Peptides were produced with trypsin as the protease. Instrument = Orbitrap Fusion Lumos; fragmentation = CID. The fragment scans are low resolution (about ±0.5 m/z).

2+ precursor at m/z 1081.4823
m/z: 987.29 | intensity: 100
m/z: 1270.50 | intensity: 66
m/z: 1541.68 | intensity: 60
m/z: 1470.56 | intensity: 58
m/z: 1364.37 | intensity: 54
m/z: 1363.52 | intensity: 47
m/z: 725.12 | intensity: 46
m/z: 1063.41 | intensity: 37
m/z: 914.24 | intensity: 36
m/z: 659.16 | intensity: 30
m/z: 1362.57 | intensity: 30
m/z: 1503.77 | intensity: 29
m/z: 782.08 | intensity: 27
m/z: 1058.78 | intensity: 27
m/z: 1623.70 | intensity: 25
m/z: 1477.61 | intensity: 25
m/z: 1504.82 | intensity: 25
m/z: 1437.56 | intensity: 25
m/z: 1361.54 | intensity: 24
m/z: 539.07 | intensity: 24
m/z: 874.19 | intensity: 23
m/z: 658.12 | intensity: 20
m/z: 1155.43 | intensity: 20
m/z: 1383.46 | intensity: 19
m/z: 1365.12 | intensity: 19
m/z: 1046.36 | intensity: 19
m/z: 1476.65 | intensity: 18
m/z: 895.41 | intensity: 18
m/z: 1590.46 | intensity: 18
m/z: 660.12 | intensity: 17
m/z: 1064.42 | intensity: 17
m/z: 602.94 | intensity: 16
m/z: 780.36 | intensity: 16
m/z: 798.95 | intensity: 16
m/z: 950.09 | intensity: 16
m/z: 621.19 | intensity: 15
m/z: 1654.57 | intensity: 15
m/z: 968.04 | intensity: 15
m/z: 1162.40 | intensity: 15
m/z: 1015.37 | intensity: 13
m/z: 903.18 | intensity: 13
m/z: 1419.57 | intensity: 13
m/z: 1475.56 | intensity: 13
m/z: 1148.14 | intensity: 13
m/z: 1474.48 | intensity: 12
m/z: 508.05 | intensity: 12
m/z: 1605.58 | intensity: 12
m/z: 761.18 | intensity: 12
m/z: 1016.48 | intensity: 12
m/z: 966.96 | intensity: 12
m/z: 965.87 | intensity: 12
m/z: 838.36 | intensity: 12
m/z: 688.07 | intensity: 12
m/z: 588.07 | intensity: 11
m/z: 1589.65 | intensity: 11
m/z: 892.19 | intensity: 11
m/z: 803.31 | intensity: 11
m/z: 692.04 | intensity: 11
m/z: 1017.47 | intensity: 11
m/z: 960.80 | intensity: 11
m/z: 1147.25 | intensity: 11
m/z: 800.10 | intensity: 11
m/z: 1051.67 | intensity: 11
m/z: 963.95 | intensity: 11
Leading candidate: ASGEYIASLDSDDIWYDNK (prob. 99%)
Modifications: none | Molecular formula: C95H136N22O36 | Precursor mass error: +0.6 ppm | Measured neutral mass: 2160.950 Da | Stretches of unproven order: A1-Y5, S11-D13, Y16-K19
Annotation: 508.05 -> b5; 539.07 -> y4; 621.19 -> b6; 692.04 -> b7 or y11++; 725.12 -> y5; 761.18 -> b8-H2O; 838.36 -> y6; 892.19 -> b9; 1155.43 -> y9; 1270.50 -> y10; 1383.46 -> y11; 1419.57 -> b14-H2O; 1437.56 -> b14; 1470.56 -> y12; 1541.68 -> y13; 1605.58 -> b15-H2O; 1623.70 -> b15; 1654.57 -> y14